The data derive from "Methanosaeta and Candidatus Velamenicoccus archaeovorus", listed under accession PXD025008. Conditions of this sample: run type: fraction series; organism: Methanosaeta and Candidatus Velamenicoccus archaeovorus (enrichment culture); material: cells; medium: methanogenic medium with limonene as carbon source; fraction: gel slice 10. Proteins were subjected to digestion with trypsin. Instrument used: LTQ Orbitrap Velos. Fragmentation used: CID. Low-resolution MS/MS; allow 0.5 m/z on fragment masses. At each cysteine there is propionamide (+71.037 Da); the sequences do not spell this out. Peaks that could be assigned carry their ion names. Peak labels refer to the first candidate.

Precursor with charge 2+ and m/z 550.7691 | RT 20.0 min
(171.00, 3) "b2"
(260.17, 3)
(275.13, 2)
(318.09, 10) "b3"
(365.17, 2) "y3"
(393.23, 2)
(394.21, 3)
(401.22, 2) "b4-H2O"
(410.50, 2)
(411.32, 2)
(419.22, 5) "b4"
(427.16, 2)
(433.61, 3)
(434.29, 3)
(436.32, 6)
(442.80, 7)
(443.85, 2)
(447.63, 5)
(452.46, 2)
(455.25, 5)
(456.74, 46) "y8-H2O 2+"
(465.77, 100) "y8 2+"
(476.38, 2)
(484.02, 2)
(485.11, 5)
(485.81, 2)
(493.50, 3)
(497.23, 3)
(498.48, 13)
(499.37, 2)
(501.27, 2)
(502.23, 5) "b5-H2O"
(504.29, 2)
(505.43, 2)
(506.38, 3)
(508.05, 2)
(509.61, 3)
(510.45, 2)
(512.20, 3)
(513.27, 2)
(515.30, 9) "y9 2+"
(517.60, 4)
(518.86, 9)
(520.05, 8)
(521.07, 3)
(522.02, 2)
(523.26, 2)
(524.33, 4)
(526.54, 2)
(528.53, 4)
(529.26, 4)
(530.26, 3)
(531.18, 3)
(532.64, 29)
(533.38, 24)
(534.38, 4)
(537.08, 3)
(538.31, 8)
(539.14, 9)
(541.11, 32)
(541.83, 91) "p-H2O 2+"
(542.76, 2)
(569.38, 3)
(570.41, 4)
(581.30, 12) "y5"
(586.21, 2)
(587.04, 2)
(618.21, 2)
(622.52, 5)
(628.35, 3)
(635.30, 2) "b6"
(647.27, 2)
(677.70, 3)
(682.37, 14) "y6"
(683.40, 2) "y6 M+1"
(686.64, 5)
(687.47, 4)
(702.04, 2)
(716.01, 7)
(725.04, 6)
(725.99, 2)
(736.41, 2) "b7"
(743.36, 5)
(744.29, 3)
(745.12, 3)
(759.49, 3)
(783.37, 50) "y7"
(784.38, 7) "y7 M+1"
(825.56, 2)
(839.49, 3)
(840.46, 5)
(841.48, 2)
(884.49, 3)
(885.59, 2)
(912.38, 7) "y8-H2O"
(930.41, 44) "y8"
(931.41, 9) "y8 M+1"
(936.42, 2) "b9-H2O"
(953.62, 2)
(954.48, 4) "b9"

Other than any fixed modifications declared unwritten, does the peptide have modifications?
Yes. Present: oxidation on M3.

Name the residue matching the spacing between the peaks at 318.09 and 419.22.
The gap amounts to 101.13; the matching residue is threonine (T) at residue mass 101.05.

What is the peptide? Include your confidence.
AVM(ox)TTDTFAK
ID confidence: confident

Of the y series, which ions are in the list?
y3, y5, y6, y7, y8 and y9.

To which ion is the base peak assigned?
The peak at m/z 465.77 is assigned to y8 2+, which represents the last 8 residues (MTTDTFAK), charge 2+.

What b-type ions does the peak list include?
b2, b3, b4, b6, b7 and b9.